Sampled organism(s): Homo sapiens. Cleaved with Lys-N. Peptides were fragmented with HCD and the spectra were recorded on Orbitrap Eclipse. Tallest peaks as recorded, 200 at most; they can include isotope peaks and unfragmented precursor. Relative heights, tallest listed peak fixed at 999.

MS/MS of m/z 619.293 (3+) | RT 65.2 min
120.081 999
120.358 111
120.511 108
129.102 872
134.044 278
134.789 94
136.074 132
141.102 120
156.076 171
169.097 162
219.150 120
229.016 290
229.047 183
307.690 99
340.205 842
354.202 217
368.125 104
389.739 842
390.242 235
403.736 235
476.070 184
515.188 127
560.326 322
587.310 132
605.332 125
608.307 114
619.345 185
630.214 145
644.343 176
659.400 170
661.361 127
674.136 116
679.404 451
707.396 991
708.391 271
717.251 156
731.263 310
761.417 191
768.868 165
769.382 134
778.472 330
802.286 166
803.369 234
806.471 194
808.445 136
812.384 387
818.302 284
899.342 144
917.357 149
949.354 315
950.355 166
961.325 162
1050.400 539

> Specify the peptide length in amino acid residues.
Peptide length = 16 residues.

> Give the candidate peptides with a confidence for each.
KRGFAFVTFDDHDSVD
Confidence: near certain

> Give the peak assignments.
mz,ion
120.081,immonium F
134.044,y1
354.202,b6++
403.736,b7++
515.188,int. FDDH
560.326,b5
679.404,a6
707.396,b6
768.868,b13++
778.472,a7
802.286,y7
803.369,b14-H2O++
806.471,b7
812.384,b14++
949.354,y8
950.355,y8 isotope
1050.400,y9

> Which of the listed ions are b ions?
b5, b6, b7, b13 and b14.